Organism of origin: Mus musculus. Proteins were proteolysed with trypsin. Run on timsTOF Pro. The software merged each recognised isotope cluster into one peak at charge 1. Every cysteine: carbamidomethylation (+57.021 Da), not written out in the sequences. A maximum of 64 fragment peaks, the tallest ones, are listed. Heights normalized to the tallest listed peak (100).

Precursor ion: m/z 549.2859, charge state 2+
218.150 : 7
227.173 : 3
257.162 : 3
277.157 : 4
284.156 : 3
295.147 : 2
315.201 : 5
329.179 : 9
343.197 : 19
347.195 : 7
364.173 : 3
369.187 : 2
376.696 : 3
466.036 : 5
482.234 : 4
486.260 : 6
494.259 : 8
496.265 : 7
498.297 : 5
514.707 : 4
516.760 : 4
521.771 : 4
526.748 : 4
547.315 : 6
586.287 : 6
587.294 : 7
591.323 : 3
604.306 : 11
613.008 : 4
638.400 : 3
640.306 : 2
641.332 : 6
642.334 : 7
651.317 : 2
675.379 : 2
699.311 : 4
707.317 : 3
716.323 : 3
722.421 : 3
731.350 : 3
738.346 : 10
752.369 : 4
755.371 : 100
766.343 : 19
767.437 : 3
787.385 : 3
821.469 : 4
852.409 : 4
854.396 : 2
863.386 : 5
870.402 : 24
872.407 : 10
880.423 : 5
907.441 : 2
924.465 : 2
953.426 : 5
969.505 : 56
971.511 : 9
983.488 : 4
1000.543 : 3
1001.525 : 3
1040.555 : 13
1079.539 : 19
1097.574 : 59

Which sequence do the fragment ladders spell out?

Precursor record: m/z 549.2859 | charge 2+ | neutral mass 1096.557 Da.

y series, C-terminal end first, starting from the mass of water plus a proton (19.018):
y2 218.150: +199.132 = a gap that could be A + K
y3 347.195: +129.045 = E
y4 494.259: +147.064 = F
y5 641.332: +147.073 = F
y6 755.371: +114.039 = N
y? 969.505: +214.134 = a gap that could be L/I + T
y? 1040.555: +71.050 = A
The gap from the last y ion to the whole peptide (MH+) is 57.01, which corresponds to G

The b series goes from the N-terminus, and its starting value is a proton (1.007):
b? 343.197: +342.190 = a gap that could be R + W
b? 604.306: +261.109 = a gap that could be F + N
b? 880.423: +276.117 = a gap that could be E + F
Delta (MH+ - H2O - last b): 199.13 = a gap that could be A + K

Partial sequence: GA(214.134 Da)NFFE(199.132 Da).

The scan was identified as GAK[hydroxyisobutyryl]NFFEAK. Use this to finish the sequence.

Gap 214.134 -> K[hydroxyisobutyryl] (214.132)
Gap 199.132 -> AK (199.132)
The whole peptide comes to 1096.555 Da, against 1096.557 measured.

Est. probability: 0.90
Ions assigned: y(2) at 218.150; int. FF at 295.147; a(3) at 315.201; y(3)-H2O at 329.179; b(3) at 343.197; y(3) at 347.195; y(6)-H2O^2 at 369.187; y(4) at 494.259; b(5)-H2O at 586.287; b(5)-NH3 at 587.294; b(5) at 604.306; y(5) at 641.332; y(6)-NH3 at 738.346; y(6) at 755.371; b(7)-NH3 at 863.386; b(7) at 880.423; y(7) at 969.505; y(8) at 1040.555